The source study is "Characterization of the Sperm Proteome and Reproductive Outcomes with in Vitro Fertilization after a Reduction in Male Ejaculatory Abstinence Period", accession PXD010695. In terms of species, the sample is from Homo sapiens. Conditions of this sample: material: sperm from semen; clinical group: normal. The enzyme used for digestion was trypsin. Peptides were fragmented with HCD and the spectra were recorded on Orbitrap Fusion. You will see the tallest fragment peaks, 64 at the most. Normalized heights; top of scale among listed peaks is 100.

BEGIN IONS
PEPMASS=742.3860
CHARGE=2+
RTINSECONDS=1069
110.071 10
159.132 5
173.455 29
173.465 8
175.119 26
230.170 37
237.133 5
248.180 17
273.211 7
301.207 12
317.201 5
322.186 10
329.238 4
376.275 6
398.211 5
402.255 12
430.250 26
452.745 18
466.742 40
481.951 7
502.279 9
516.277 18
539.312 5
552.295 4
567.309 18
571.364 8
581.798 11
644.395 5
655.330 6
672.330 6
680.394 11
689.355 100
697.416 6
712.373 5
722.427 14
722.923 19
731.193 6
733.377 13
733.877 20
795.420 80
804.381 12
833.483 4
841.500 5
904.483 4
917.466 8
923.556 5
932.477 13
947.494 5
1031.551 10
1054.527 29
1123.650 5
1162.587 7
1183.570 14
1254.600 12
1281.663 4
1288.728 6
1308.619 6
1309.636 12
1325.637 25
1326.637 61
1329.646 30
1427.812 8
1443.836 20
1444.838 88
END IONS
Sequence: [TMT6plex]-AEHLDHVMFR (confidence 99%)
Modifications: a TMT 6/10/11-plex tag on the N-terminus
Chemical formula: C63[13C]4H103N18[15N]O17S
Explained intensity: 55%
Protein: Phosphoacetylglucosamine mutase (PGM3, O95394)
Residues: 32-41
Organism: Homo sapiens
Precursor neutral mass: 1482.757 Da
Order not fixed by the main ion series: none
Peak identities: 110.071 (immonium H), 175.119 (y1), 230.170 (tag ion), 237.133 (int. HV), 273.211 (a1), 301.207 (b1), 322.186 (y2), 398.211 (b5^2+), 402.255 (a2), 430.250 (b2), 466.742 (b6^2+), 516.277 (b7^2+), 539.312 (a3), 552.295 (y4), 567.309 (b3), 581.798 (b8^2+), 655.330 (b9^2+), 672.330 (y5-NH3), 680.394 (b4), 689.355 (y5), 733.377 (parent-H2O^2+), 733.877 (parent-NH3^2+), 795.420 (b5), 804.381 (y6), 904.483 (a6), 917.466 (y7), 932.477 (b6), 1031.551 (b7), 1054.527 (y8), 1162.587 (b8), 1183.570 (y9)